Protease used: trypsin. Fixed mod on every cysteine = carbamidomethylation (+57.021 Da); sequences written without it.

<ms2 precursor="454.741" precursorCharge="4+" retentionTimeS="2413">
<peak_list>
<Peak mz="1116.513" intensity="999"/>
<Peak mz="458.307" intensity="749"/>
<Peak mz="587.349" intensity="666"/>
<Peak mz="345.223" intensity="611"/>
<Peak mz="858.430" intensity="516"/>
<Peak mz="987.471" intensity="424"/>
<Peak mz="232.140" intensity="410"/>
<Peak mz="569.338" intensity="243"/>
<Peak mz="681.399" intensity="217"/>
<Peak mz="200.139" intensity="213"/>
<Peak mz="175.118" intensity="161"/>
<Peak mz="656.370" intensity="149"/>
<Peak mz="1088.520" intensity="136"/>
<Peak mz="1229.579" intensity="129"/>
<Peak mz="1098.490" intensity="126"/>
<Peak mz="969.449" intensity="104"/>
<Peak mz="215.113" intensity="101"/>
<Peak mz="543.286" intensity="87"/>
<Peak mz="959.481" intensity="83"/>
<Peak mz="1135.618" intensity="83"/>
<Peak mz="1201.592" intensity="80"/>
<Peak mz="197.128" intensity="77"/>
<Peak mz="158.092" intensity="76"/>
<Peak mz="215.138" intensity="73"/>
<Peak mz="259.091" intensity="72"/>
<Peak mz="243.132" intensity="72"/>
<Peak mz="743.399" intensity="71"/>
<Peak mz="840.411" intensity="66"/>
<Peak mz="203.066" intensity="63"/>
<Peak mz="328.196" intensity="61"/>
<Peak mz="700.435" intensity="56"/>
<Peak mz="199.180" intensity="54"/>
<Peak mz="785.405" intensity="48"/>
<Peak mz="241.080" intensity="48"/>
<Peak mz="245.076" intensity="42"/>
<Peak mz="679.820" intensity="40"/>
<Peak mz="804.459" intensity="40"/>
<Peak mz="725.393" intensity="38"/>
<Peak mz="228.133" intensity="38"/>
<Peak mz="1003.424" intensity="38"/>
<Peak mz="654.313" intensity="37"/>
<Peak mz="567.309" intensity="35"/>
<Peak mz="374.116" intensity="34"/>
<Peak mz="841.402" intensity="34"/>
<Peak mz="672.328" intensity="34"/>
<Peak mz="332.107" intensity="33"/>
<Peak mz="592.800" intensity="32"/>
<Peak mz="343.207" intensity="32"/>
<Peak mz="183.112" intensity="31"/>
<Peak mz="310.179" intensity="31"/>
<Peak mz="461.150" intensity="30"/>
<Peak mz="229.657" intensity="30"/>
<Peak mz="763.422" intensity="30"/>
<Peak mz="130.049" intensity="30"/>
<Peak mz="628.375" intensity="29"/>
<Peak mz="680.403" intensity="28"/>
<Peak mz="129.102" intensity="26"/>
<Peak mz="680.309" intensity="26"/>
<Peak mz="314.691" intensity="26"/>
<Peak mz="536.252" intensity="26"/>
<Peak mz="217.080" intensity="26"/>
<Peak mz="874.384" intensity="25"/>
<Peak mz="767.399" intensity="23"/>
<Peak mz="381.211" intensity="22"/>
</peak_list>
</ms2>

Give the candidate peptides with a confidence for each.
{"KREEISDEEIELLGR": 0.99}

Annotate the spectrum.
y1-NH3+	158.092
y1+	175.118
internal SD	203.066
y2-NH3+	215.113
internal EI-CO	215.138
internal DE-CO	217.080
y4++	229.657
y2+	232.140
internal EE-H2O	241.080
internal EI	243.132
internal DE	245.076
internal EE	259.091
y3-NH3+	328.196
internal SDE	332.107
y3+	345.223
internal DEE	374.116
y4+	458.307
internal SDEE	461.150
b4+	543.286
y5-H2O+	569.338
y5+	587.349
a5+	628.375
b5+	656.370
b11++	679.820
y6+	700.435
b6-H2O+	725.393
b6+	743.399
b7-H2O+	840.411
b7-NH3+	841.402
b7+	858.430
a8+	959.481
b8+	987.471
a9+	1088.520
b9+	1116.513

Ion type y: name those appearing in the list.
y1, y2, y3, y4, y5 and y6.

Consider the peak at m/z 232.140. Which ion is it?
The m/z 232.140 peak is y2+, meaning the last 2 residues (GR), charge 1+.

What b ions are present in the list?
b4, b5, b6, b7, b8, b9 and b11.

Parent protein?
Uncharacterized protein (SMACR_07574, A0A8S9A1C1), residues 144 to 158.